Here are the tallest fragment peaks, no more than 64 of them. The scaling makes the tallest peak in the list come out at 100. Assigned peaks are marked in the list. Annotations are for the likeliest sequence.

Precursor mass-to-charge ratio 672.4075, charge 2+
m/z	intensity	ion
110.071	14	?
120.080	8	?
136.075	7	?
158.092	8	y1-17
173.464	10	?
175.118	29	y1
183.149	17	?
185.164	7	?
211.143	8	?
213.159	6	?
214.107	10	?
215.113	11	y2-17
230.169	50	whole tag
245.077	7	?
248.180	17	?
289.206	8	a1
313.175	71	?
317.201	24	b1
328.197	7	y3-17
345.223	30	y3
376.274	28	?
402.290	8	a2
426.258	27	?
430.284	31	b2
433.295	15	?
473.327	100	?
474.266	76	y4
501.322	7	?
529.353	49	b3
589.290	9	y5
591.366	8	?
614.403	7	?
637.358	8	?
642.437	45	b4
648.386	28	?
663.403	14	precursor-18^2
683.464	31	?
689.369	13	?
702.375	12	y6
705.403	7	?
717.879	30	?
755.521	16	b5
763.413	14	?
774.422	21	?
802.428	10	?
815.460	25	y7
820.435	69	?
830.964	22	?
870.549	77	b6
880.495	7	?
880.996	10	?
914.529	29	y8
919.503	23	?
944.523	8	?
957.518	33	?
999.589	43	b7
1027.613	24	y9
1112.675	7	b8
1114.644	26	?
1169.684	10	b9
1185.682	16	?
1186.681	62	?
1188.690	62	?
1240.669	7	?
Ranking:
1. [TMT6plex]-SLVILDELGR (99%)
Monoisotopic mass: 1342.8023 Da; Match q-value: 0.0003; Measured neutral mass: 1342.800 Da; Stretches of unproven order: none
Further peaks fit a co-eluting peptide: [TMT6plex]-VTALNNDPSVHGILVQLPLPK[TMT6plex], 4+, precursor 671.65. Ions: y1 376.274, y2 473.327, b3 501.322, b4 614.403, y4 683.464, b7 957.518, b10 1240.669

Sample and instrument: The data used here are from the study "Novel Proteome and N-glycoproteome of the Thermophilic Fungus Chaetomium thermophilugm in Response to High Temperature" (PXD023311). The specimen is from Thermochaetoides thermophila. The sample: strain: CGMCC 3.17990; material: mycelium; medium: CCM medium; time: 3 days growth; temperature: 30, 50 and 55 °C mixed in one TMT set; fraction: 6. The protease here was trypsin. The mass spectrometer used was Q Exactive Plus, with HCD as the fragmentation method.